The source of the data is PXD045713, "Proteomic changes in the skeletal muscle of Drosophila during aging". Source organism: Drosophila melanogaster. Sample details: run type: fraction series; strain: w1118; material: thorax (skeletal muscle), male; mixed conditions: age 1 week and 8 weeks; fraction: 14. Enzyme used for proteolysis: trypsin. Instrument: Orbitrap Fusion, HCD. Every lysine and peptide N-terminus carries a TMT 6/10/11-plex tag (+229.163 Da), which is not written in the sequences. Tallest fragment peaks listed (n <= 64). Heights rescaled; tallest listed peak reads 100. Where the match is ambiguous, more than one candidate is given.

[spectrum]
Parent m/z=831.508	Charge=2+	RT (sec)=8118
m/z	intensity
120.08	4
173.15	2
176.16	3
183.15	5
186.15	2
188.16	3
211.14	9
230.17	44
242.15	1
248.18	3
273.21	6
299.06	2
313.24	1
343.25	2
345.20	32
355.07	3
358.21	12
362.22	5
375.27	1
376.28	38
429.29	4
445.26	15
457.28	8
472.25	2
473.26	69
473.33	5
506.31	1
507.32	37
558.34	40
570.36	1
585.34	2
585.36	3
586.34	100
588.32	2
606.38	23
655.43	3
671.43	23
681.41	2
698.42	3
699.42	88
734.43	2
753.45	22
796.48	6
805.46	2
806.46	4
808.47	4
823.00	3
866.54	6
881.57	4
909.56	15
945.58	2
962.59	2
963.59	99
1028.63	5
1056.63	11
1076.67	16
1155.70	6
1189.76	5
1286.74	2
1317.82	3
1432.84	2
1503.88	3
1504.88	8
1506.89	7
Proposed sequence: DQLLPLFVMK
Probability: 99%
Competing matches: nothing close
Cleavages seen: 9 of 9 | Species: Drosophila melanogaster
Peaks accounted for: [(586.34, "b3"), (963.59, "y6"), (699.42, "b4"), (473.26, "b2"), (230.17, "tag ion"), (558.34, "a3"), (376.28, "y1"), (507.32, "y2"), (345.20, "b1"), (606.38, "y3"), (671.43, "a4"), (753.45, "y4"), (1076.67, "y7"), (445.26, "a2"), (909.56, "b6"), (358.21, "int. PLF"), (1056.63, "b7"), (211.14, "int. LP"), (457.28, "int. PLFV"), (866.54, "y5"), (796.48, "b5"), (1155.70, "b8"), (183.15, "int. LP-CO"), (1028.63, "a7"), (1189.76, "y8"), (120.08, "Imm-F"), (881.57, "a6"), (823.00, "p-NH3++"), (1317.82, "y9"), (588.32, "int. PLFVM"), (1286.74, "b9"), (681.41, "b4-H2O"), (242.15, "int. QL")]